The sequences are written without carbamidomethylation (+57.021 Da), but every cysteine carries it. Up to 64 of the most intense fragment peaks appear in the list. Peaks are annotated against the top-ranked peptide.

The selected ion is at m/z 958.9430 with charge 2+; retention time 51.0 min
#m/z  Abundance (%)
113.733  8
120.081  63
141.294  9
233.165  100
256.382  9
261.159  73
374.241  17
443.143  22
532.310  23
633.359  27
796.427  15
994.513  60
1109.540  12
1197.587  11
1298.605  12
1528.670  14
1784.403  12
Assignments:
* 374.241 = y4
* 532.310 = y6
* 633.359 = y7
* 796.427 = y8
* 994.513 = y10
* 1109.540 = y11
* 261.159 = b2
* 233.165 = a2
* 120.081 = imm. F
Peptide candidates:
1. FLEDDTSDPTYTSALGGK [90%]
Modified residues: none | Chemical formula: C83H125N19O33 | Monoisotopic mass: 1915.8687 Da | Error: +1.4 ppm | Matched intensity: 80% | Cleavages seen: 7 of 17 | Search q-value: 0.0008 | Residues whose order the peaks leave open: F1-L2, E3-S7, P9-T10, S13-A14, L15-K18

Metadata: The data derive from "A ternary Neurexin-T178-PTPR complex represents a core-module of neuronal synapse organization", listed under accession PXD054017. The study's record names Mus musculus and Rattus norvegicus. Conditions of this sample: genotype: T178B knockdown (shRNA); treatment: affinity purification with anti-PTPRS; method: Q Exactive HF-X, HCD top25. Proteins were cut into peptides with trypsin.